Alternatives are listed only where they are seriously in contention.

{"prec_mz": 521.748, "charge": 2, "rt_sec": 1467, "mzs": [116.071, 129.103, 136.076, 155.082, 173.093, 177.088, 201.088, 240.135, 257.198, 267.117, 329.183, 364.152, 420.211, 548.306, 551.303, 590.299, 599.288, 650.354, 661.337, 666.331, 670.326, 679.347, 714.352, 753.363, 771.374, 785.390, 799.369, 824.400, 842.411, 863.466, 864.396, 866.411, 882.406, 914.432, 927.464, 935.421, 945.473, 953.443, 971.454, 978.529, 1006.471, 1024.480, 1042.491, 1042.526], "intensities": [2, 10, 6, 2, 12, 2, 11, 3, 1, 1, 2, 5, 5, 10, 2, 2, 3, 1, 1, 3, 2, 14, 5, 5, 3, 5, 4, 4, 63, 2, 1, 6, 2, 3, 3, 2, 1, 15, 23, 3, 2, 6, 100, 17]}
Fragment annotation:
* 177.088 = y2 +SA
* 420.211 = y4 +KD
* 548.306 = y5 +K
* 679.347 = y6 +M
* 842.411 = y7 +Y
* 971.454 = y8 +E
* 201.088 = b2 +AE
* 364.152 = b3 +Y
* 866.411 = b7
* 953.443 = b8 +S
* 661.337 = y6-H2O
* 824.400 = y7-H2O
* 173.093 = a2
* 1042.491 = precursor
* 257.198 = int(KK)
* 551.303 = int(YMKK)
* 136.076 = immonium Y
Suggested sequence: AEYMKKDSA (prob. 0.99)
Formula: C44H71N11O16S
Monoisotopic mass: 1041.4801 Da
Cleavages seen: 7 of 8
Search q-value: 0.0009
Protein match: Ribonucleoprotein PTB-binding 1 (RAVER1, Q8IY67)
Organism: Homo sapiens
Neutral mass: 1041.481 Da
Order not fixed by the main ion series: K6-D7
Apparently also in the isolation window: KEAPPM[Oxidation]EKP (2+), giving y1 116.071, b3 329.183, b6 670.326, y6 714.352, y7 785.390, b7 799.369, y8 914.432, b8 927.464

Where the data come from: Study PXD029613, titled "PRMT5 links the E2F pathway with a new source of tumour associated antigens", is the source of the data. Organism: Homo sapiens. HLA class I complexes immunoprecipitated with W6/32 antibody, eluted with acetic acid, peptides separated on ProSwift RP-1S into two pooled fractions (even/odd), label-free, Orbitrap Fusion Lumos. Sample details: strain: HCT116; material: colon cancer cells. Data were acquired on peptides that had not been treated with a protease. Note that the instrument was Orbitrap Fusion Lumos.